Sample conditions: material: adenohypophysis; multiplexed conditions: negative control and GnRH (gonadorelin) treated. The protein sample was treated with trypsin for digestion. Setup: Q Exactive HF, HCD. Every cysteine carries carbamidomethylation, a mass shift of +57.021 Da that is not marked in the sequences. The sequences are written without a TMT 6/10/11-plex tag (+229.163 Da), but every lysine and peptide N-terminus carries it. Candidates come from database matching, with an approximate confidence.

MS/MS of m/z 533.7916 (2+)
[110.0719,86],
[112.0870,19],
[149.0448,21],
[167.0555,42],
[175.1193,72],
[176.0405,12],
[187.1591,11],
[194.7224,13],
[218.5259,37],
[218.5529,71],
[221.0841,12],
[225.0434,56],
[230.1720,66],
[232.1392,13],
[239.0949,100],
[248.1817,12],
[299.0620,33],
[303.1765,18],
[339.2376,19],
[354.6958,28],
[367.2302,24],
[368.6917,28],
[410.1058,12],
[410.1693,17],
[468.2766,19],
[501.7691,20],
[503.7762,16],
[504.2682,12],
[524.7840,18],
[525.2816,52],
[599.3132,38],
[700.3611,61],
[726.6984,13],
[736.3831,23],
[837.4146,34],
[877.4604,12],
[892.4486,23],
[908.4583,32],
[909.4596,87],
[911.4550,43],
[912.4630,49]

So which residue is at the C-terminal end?
Arginine, i.e. R.

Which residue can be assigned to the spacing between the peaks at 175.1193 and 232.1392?
The peaks are 57.0199 apart, matching glycine (G) with residue mass 57.0215.

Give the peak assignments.
175.12 -> y1 +R | 232.14 -> y2 +G | 700.36 -> y6 | 367.23 -> b1 +H | 468.28 -> b2 +T | 599.31 -> b3 +M | 736.38 -> b4 +H | 368.69 -> b4++ | 892.45 -> b6 +VG | 339.24 -> a1 | 524.78 -> precursor-H2O++ | 525.28 -> precursor-NH3++ | 110.07 -> imm(H) | 112.09 -> imm(R-NH3) | 230.17 -> whole tag

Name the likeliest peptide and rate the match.
* HTMHVGR, probability 0.99

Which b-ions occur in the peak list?
b1, b2, b3, b4 and b6.

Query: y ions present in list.
y1, y2 and y6.

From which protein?
Cdc42 effector protein 1 (Cdc42ep1, A1A5P0), residues 47 to 53; number of other genes with the same peptide: 1.